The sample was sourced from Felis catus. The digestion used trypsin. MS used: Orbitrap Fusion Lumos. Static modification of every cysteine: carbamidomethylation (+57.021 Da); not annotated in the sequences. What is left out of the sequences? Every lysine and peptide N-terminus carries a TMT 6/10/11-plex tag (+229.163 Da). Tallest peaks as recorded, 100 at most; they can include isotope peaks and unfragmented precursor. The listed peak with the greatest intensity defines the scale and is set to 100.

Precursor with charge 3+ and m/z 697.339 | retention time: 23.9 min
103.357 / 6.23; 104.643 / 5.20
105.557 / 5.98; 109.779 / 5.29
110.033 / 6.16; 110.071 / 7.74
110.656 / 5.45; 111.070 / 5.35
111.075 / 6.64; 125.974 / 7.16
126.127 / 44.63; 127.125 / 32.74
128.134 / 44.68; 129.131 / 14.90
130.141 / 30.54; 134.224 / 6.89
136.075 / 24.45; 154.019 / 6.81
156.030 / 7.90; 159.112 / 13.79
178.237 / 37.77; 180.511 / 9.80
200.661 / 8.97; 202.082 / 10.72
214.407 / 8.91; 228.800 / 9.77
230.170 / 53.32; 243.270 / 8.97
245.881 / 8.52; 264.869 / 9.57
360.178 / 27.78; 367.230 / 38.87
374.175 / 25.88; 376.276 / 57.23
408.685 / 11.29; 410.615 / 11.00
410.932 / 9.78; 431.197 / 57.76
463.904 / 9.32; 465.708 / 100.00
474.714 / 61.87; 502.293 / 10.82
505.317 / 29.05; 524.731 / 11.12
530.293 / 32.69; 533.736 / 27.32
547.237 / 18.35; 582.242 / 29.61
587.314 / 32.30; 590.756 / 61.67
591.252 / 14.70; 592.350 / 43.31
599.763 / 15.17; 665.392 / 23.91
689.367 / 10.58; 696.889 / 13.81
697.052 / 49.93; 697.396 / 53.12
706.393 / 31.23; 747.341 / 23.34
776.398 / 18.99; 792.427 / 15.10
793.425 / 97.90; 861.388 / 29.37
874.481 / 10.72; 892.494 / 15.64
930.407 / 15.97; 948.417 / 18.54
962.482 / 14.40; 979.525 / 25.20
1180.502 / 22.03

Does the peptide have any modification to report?
No, none.

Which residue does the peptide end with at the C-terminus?
K (lysine).

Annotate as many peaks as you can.
376.276 = y1 +K, 505.317 = y2 +E, 592.350 = y3 +S, 706.393 = y4 +N, 793.425 = y5 +S, 892.494 = y6 +V, 979.525 = y7 +S, 367.230 = b1 +H, 530.293 = b2 +Y, 587.314 = b3 +G, 747.341 = b4 +C, 374.175 = b4²⁺, 861.388 = b5 +N, 431.197 = b5²⁺, 948.417 = b6 +S, 474.714 = b6²⁺, 599.763 = b8²⁺ +YS, 689.367 = y4-NH3, 776.398 = y5-NH3, 874.481 = y6-H2O, 930.407 = b6-H2O, 465.708 = b6-H2O²⁺, 547.237 = b7-H2O²⁺, 1180.502 = b8-H2O, 590.756 = b8-H2O²⁺, 502.293 = a2, 202.082 = internal-NS, 110.071 = imm. H, 136.075 = imm. Y, 230.170 = tag ion, 126.127 = reporter, 127.125 = reporter, 128.134 = reporter, 129.131 = reporter, 130.141 = reporter, 591.252 = b8-H2O²⁺ 13C

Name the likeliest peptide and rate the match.
HYGCNSYSVSNSEK
Estimated confidence: very high, 99%

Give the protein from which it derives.
Cathepsin B (CTSB, A0ABI7WT34), residues 224 to 237.

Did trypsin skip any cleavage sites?
The peptide contains none.